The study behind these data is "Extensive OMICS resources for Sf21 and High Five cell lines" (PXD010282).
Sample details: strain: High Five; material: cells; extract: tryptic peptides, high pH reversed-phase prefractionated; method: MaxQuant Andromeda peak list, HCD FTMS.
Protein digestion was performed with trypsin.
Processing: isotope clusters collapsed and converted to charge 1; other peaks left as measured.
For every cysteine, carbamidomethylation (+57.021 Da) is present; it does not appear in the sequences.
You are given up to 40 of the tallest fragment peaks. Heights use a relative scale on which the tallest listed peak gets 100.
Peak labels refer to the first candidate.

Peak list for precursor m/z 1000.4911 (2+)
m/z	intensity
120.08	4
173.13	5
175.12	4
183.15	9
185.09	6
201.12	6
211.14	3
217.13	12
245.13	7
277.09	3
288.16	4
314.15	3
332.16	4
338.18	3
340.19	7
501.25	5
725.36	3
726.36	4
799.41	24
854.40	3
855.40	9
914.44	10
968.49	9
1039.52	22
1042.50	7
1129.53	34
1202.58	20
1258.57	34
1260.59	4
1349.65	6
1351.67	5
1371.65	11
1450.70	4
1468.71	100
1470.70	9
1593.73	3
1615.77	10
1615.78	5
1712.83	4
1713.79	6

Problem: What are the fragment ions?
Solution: y1 (175.12), y2 (338.18), y3 (501.25), y7 (799.41), y8 (914.44), y9 (1042.50), y10 (1129.53), y12 (1371.65), y13 (1468.71), y14 (1615.77), y15 (1712.83), b2 (201.12), b3 (288.16), y6-NH3 (725.36), y13-H2O (1450.70), a2 (173.13), int(PI-CO) (183.15), int(SP) (185.09), int(PI) (211.14), int(PF-CO) (217.13), int(PF) (245.13), int(SPF-H2O) (314.15), int(SPF) (332.16), int(PIE) (340.19), F immonium (120.08)

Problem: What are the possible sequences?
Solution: SLSPFPIESQDGGALYYR, 99%

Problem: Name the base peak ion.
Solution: m/z: 1468.71 | Ion: y13 | Description: the last 13 residues (PIESQDGGALYYR), charge 1+

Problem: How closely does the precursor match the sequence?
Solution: Error in ppm: -0.5 (calculated m/z 1000.4916).

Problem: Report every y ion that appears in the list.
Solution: y1, y2, y3, y7, y8, y9, y10, y12, y13, y14 and y15.